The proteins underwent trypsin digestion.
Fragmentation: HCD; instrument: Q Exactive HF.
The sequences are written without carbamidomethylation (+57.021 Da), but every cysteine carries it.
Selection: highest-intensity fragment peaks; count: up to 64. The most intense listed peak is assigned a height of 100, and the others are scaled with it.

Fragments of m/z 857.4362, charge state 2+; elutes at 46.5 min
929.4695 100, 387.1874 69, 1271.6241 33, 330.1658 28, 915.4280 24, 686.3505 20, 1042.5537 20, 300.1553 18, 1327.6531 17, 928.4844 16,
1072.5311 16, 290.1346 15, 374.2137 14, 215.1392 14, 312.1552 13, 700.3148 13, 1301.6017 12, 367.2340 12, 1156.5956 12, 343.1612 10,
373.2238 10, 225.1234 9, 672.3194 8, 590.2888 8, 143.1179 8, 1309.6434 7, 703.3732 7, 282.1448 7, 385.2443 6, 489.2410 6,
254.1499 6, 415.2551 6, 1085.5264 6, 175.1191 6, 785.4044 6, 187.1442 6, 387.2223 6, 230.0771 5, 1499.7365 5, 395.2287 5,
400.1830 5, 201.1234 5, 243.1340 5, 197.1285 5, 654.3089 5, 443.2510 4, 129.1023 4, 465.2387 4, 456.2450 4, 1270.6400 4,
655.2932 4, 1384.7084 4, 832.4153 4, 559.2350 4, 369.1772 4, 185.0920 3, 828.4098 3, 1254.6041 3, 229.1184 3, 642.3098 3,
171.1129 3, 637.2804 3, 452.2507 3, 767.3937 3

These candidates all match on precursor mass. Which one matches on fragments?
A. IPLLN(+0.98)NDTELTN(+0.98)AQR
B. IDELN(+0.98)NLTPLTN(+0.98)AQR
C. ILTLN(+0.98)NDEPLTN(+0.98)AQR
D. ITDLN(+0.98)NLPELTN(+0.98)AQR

D, that is, ITDLN(+0.98)NLPELTN(+0.98)AQR. Matched ions (b and y): 6 for A, 7 for B, 9 for C and 18 for D.

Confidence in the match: 0.95
Peak assignments:
929.4695,y8
1271.6241,y11
330.1658,b3
686.3505,y6-NH3
1042.5537,y9
374.2137,y3
215.1392,b2
312.1552,b3-H2O
1156.5956,y10
343.1612,int. LN(+0.98)N
225.1234,int. EL-H2O
672.3194,b6
590.2888,y5
703.3732,y6
489.2410,y4
415.2551,a4
175.1191,y1
785.4044,b7
187.1442,a2
230.0771,int. N(+0.98)N
1499.7365,y13
201.1234,int. DL-CO
243.1340,int. EL
197.1285,b2-H2O
654.3089,b6-H2O
443.2510,b4
465.2387,y8++
456.2450,int. LN(+0.98)NL
655.2932,b6-NH3
1384.7084,y12
832.4153,y7
1254.6041,y11-NH3
229.1184,int. DL
767.3937,b7-H2O